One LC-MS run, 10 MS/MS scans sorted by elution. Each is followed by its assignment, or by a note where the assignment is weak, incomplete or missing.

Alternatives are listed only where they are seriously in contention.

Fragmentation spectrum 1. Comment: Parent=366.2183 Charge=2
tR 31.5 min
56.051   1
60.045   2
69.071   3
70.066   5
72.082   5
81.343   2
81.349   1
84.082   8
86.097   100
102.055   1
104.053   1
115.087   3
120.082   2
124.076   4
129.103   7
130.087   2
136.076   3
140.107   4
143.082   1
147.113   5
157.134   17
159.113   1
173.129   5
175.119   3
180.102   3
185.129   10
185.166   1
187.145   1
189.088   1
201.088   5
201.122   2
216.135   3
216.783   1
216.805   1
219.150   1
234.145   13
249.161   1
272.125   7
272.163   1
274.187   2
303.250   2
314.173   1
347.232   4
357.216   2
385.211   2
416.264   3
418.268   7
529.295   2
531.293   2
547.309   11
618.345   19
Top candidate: IAEALSK (confidence 95%)
Monoisotopic mass: 730.4225 Da
Order taken from the database: none
Identified fragments: 86.097 L/I immonium; 618.345 y6; 157.134 a2; 234.145 y2; 547.309 y5; 185.129 b2; 84.082 K-NH3 immonium; 272.125 internal AEA; 418.268 y4; 129.103 y1-H2O; 147.113 y1; 201.088 internal AE; 347.232 y3; 216.135 y2-H2O; 60.045 S immonium; 529.295 y5-H2O; 201.122 y4-NH3++; 130.087 y1-NH3; 385.211 b4; 357.216 p-H2O++; 102.055 E immonium; 314.173 b3; 272.163 internal ALS

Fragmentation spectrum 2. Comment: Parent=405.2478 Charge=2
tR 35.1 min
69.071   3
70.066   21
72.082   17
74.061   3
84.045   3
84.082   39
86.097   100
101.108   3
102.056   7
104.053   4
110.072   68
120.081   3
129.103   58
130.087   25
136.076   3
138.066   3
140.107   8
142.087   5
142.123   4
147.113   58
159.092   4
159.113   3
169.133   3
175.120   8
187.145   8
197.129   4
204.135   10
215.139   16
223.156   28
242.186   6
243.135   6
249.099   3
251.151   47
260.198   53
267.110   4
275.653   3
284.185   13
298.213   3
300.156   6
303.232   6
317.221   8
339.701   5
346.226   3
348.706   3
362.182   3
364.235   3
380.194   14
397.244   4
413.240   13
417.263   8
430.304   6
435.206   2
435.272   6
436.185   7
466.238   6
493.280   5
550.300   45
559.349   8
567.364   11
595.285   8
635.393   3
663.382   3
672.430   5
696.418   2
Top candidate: IEHLIGK (confidence 85%) or something unlisted (confidence 15%)
Monoisotopic mass: 808.4807 Da
Order taken from the database: none
Identified fragments: 86.097 L/I immonium; 110.072 H immonium; 147.113 y1; 129.103 y1-H2O; 251.151 internal HL; 84.082 K-NH3 immonium; 223.156 internal HL-CO; 130.087 y1-NH3; 215.139 a2; 380.194 b3; 284.185 y5++; 567.364 y5; 204.135 y2; 317.221 y3; 102.056 E immonium; 430.304 y4; 243.135 b2; 493.280 b4; 339.701 y6-H2O++; 267.110 internal EH; 348.706 y6++; 362.182 b3-H2O; 663.382 b6; 364.235 internal HLI; 249.099 internal EH-H2O; 84.045 E-H2O immonium; 635.393 a6; 101.108 K immonium

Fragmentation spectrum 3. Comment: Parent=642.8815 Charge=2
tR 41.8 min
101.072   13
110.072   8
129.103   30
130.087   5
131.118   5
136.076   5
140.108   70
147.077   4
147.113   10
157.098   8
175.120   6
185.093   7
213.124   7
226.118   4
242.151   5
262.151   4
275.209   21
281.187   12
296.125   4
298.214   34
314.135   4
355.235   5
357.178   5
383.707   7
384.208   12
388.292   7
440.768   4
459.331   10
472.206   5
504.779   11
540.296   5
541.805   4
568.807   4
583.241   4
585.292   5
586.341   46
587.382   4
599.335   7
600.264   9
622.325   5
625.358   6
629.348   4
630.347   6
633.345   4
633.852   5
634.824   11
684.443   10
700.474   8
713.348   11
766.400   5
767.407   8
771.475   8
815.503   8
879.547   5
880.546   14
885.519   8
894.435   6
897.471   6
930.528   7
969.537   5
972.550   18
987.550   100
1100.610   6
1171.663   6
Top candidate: ALQQEKQALKK (confidence 70%) or something unlisted (confidence 30%)
Identified fragments: 129.103 y1-H2O; 275.209 y2; 101.072 Q immonium; 147.113 y1; 459.331 y4; 388.292 y3; 897.471 b8; 130.087 y1-NH3; 587.382 y5

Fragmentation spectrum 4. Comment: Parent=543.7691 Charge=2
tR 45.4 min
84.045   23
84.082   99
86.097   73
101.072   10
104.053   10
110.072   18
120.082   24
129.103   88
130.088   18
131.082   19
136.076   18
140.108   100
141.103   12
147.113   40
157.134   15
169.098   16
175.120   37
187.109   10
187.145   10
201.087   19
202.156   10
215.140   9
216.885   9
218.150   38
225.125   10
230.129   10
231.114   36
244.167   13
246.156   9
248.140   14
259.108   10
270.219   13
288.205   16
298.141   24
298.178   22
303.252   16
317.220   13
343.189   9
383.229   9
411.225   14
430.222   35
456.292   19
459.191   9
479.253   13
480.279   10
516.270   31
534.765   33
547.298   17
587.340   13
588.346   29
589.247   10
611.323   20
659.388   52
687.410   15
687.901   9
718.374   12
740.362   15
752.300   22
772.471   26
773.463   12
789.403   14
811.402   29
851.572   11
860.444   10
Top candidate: QFAEMYVAK (confidence 99%)
Monoisotopic mass: 1085.5216 Da
Order taken from the database: Q1-F2
Identified fragments: 84.082 K-NH3 immonium; 129.103 y1-H2O; 147.113 y1; 218.150 y2; 534.765 p-H2O++; 811.402 y7; 120.082 F immonium; 84.045 E-H2O immonium; 752.300 b6-H2O; 611.323 y5; 136.076 Y immonium; 130.088 y1-NH3; 740.362 y6; 248.140 a2; 317.220 y3; 101.072 a1; 259.108 b2-NH3; 589.247 b5-H2O; 480.279 y4; 104.053 M immonium; 459.191 b4-NH3

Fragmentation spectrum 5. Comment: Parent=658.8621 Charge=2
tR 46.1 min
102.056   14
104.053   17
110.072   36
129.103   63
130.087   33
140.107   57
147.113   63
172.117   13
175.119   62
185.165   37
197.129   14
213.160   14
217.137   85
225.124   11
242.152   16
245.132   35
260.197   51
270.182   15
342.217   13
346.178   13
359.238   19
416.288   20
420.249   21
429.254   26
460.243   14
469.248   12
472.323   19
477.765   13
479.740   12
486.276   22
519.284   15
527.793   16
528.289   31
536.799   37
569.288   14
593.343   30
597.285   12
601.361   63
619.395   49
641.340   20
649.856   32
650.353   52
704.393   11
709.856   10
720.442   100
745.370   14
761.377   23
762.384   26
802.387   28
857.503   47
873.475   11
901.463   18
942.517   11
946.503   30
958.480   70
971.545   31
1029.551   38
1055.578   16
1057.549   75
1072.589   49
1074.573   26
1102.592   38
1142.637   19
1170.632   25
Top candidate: unknown

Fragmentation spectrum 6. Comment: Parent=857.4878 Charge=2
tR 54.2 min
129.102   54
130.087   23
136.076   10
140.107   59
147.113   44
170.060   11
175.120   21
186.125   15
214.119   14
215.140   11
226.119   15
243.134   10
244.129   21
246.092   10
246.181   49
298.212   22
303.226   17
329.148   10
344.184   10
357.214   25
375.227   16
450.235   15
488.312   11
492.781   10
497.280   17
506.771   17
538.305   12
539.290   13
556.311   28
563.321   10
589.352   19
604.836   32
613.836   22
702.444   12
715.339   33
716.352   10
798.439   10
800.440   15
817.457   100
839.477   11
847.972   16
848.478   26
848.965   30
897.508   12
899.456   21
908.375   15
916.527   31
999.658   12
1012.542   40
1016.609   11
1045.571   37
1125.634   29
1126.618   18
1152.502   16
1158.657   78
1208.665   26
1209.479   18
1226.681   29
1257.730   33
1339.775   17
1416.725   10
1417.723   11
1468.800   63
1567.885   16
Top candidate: NVDKVLEVPPVVYSR (confidence 90%)
Monoisotopic mass: 1712.9461 Da
Order taken from the database: N1-V2, P9-S14
Identified fragments: 817.457 y7; 1158.657 y10; 1045.571 y9; 1257.730 y11; 916.527 y8; 848.965 p-NH3++; 556.311 b5; 848.478 p-H2O++; 175.120 y1; 186.125 a2; 800.440 y7-NH3; 214.119 b2; 539.290 b5-NH3; 897.508 b8; 538.305 b5-H2O; 136.076 Y immonium; 329.148 b3; 798.439 b7

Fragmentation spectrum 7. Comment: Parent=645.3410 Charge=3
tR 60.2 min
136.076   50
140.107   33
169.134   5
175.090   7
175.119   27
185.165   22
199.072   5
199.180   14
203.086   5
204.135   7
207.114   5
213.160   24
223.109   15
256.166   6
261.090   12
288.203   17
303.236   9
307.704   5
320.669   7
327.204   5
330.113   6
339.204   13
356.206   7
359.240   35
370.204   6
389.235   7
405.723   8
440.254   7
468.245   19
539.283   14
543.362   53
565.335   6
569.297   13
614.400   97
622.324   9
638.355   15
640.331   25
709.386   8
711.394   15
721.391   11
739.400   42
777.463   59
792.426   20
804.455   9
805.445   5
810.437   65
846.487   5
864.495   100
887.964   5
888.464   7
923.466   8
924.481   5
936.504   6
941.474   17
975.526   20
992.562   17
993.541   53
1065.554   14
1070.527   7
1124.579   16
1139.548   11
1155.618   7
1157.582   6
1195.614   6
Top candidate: unidentified

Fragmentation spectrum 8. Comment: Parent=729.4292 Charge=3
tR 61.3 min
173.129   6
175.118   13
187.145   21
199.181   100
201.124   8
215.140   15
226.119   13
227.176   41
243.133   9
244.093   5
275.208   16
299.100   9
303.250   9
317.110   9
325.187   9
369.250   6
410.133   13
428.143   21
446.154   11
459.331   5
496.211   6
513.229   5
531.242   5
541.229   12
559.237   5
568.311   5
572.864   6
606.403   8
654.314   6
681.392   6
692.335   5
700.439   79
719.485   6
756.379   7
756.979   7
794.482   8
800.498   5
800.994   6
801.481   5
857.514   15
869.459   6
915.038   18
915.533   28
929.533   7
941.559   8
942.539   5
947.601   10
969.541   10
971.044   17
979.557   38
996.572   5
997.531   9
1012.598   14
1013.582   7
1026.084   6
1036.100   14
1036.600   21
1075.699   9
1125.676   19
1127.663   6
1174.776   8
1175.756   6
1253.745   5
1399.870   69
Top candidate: no reliable match

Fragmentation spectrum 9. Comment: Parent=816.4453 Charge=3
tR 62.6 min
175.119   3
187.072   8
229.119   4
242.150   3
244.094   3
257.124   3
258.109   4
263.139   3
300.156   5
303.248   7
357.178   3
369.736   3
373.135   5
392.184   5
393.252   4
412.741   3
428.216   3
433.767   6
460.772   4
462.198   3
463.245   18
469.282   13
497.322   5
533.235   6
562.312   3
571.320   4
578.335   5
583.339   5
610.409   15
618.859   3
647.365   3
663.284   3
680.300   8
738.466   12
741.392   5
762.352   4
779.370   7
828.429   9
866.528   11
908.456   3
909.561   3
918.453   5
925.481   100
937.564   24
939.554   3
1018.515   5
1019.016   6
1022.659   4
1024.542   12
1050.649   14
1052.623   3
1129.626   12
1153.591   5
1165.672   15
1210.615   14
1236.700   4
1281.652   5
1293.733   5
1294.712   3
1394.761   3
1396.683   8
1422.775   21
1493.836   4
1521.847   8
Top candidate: not identified

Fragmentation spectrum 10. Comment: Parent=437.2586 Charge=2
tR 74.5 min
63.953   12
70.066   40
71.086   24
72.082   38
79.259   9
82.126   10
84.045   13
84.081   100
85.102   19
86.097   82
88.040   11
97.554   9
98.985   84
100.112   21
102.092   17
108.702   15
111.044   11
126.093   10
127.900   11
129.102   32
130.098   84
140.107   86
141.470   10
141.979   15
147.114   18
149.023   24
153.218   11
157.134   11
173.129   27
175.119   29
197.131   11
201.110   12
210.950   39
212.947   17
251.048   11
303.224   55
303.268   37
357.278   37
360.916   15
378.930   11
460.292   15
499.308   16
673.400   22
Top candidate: unknown

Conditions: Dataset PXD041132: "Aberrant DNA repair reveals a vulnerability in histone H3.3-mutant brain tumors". The analysed material came from Homo sapiens. Sample details: strain: U2OS; material: cells (histone gel bands from total extract). Digest: trypsin. Measured on Q Exactive HF (HCD).